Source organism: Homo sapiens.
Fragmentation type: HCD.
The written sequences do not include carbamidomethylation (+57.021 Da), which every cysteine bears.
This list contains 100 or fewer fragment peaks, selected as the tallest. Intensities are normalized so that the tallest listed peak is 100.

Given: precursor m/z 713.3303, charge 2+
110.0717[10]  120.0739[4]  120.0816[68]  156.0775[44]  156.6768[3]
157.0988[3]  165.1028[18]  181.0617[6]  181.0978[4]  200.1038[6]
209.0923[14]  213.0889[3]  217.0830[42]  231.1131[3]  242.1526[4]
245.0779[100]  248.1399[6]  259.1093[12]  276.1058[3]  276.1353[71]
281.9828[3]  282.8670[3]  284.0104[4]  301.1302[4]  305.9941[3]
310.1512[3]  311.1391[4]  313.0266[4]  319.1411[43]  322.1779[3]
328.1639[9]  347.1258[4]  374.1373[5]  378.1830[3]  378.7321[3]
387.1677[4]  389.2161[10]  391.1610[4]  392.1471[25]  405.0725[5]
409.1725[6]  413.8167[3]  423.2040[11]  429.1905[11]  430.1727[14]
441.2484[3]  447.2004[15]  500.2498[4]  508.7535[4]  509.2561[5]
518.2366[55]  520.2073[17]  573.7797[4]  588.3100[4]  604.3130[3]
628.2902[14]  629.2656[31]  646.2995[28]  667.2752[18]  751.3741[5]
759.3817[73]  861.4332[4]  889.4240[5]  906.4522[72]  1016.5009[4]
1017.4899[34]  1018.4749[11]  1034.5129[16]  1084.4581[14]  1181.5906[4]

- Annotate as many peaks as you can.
  156.0775 -> y1 +H; 319.1411 -> y2 +Y; 447.2004 -> y3 +Q; 518.2366 -> y4 +A; 646.2995 -> y5 +Q; 759.3817 -> y6 +L; 906.4522 -> y7 +F; 1034.5129 -> y8 +Q; 245.0779 -> b2 +DE; 392.1471 -> b3 +F; 520.2073 -> b4 +Q; 667.2752 -> b5 +F; 301.1302 -> y2-H2O; 429.1905 -> y3-H2O; 430.1727 -> y3-NH3; 629.2656 -> y5-NH3; 889.4240 -> y7-NH3; 1017.4899 -> y8-NH3; 374.1373 -> b3-H2O; 217.0830 -> a2; 200.1038 -> int QA; 242.1526 -> int LQ; 248.1399 -> int FQ-CO; 276.1353 -> int FQ; 328.1639 -> int QAQ; 423.2040 -> int FQF; 441.2484 -> int LQAQ; 110.0717 -> immonium H; 120.0816 -> immonium F

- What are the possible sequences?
  DEFQFLQAQYH
Estimated probability: 0.99

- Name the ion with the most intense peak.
  m/z 245.0779 is identified as b2, representing the first 2 residues (DE), charge 1+.

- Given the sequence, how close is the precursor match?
  The expected m/z is 713.3253, making the error +7.0 ppm.